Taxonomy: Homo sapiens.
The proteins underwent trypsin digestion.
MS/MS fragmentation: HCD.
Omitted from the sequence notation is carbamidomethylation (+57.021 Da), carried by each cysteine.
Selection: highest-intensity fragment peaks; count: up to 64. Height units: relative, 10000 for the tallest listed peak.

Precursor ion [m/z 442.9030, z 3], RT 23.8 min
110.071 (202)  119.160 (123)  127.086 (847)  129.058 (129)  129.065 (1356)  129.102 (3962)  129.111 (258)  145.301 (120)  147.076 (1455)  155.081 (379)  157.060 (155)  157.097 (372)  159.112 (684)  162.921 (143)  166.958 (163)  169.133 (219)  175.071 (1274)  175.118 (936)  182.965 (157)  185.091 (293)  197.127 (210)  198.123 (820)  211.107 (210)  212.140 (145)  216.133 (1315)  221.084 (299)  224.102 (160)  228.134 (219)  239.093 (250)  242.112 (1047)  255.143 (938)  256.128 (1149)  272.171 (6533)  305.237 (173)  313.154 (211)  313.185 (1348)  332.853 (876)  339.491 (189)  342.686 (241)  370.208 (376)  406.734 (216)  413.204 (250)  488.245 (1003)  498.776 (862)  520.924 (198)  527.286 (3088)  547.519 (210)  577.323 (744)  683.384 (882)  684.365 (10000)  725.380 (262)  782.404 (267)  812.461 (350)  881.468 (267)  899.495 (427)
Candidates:
  SSVGPSKPVSQ[Deamidated]PR: 0.99
Calculated mass: 1325.6939 Da
Intensity explained: 82%
Species: Homo sapiens
Interpreted peaks: 175.118 y1; 272.171 y2; 488.245 y4; 684.365 y6; 342.686 y6²⁺; 812.461 y7; 406.734 y7²⁺; 899.495 y8; 498.776 y9²⁺; 527.286 y10²⁺; 175.071 b2; 255.143 y2-NH3; 157.060 b2-H2O; 256.128 b3-H2O; 147.076 a2; 127.086 GP-CO internal; 129.102 VG-CO internal; 155.081 GP internal; 157.097 VG internal; 169.133 PV-CO internal; 185.091 PS internal; 197.127 PV internal; 198.123 SK-H2O internal; 216.133 SK internal; 224.102 GPS-H2O internal; 242.112 GPS internal; 313.185 PSK internal; 370.208 GPSK internal; 413.204 PVSQ[Deamidated] internal